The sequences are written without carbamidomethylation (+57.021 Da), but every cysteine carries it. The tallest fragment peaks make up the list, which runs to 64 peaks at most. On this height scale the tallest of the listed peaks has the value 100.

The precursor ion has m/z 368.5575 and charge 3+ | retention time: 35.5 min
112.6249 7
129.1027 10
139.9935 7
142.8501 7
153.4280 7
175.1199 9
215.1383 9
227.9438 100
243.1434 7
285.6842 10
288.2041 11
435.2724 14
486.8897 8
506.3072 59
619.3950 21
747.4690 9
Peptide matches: {"LENKIAFIR": "99%"}
Chemical formula: C51H86N14O13 | Monoisotopic mass: 1102.6499 Da | Explained intensity: 44% | Measured neutral mass: 1102.651 Da | Residues whose order the peaks leave open: L1-K4
Fragment matches: 175.1199: y1; 215.1383: a2; 243.1434: b4++; 288.2041: y2; 435.2724: y3; 506.3072: y4; 619.3950: y5

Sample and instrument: The study's record names Mus musculus and Heterocephalus glaber. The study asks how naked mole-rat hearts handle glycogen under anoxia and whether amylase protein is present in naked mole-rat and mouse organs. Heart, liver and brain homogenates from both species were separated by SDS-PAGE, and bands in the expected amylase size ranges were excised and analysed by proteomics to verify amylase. Enzyme used for proteolysis: trypsin. Tandem mass spectra were obtained on Orbitrap Exploris 480 by means of HCD fragmentation.